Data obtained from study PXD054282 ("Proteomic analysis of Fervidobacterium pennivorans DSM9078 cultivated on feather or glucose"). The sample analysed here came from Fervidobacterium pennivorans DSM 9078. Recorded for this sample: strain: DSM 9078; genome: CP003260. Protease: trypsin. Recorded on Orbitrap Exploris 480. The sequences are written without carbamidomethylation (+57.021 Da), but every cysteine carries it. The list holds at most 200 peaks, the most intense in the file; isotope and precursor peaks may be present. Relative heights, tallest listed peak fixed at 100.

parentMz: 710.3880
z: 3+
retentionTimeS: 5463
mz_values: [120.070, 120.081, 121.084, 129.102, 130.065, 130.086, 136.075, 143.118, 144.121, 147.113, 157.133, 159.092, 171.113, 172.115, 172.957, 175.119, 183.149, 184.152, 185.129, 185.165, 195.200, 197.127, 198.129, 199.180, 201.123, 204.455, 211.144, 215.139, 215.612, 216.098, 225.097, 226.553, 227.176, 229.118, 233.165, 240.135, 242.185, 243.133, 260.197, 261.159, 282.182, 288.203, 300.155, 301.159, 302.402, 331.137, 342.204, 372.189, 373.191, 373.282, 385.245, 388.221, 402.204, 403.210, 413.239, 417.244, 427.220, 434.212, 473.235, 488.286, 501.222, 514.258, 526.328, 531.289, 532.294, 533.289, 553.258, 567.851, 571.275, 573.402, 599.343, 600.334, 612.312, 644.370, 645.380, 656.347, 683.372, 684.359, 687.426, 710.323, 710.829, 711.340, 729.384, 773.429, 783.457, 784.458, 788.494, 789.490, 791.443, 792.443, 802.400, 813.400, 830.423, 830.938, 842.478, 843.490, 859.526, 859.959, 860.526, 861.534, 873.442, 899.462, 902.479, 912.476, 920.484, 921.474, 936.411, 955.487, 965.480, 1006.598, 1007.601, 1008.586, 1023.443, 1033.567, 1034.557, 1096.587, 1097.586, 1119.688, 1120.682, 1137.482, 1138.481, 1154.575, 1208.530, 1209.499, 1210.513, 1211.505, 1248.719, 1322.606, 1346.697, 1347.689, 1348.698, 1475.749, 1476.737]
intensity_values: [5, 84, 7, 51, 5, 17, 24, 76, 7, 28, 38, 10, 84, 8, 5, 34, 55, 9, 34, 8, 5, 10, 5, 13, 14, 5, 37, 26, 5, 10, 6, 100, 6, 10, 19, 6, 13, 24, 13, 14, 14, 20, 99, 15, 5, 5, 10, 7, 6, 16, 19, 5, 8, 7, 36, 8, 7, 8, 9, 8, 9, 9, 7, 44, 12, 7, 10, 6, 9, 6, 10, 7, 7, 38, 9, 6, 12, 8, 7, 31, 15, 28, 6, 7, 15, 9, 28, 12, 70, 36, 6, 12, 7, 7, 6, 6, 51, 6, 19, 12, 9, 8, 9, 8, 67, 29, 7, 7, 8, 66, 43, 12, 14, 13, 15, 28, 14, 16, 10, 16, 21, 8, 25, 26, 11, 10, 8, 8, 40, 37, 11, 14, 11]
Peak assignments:
175.12 → y1
288.20 → y2
417.24 → y3
531.29 → y4
644.37 → y5
791.44 → y6
920.48 → y7
1033.57 → y8
1346.70 → y11
1475.75 → y12
185.13 → b2
300.16 → b3
413.24 → b4
526.33 → b5
783.46 → b7
1096.59 → b10
921.47 → b16++
514.26 → y4-NH3
773.43 → y6-H2O
902.48 → y7-H2O
912.48 → b16-H2O++
157.13 → a2
385.25 → a4
342.20 → int. DLI
427.22 → int. PSEI
120.08 → F immonium
121.08 → F immonium M+1
301.16 → b3 M+1
532.29 → y4 M+1
784.46 → b7 M+1
792.44 → y6 M+1
1097.59 → b10 M+1
1347.69 → y11 M+1
1348.70 → y11 M+2
Proposed peptides: {"IADLIKEPSEIEFLNELR": "99%"}
Monoisotopic mass: 2128.1416 Da | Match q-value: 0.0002 | Protein's organism: Fervidobacterium pennivorans | Observed mass: 2128.142 Da
Likely co-fragmented peptide: GIELFATNSILIK/2 at m/z 709.92, with y1 147.11, b2 171.11, y2 260.20, y3 373.28, y8 859.53, y9 1006.60, y11 1248.72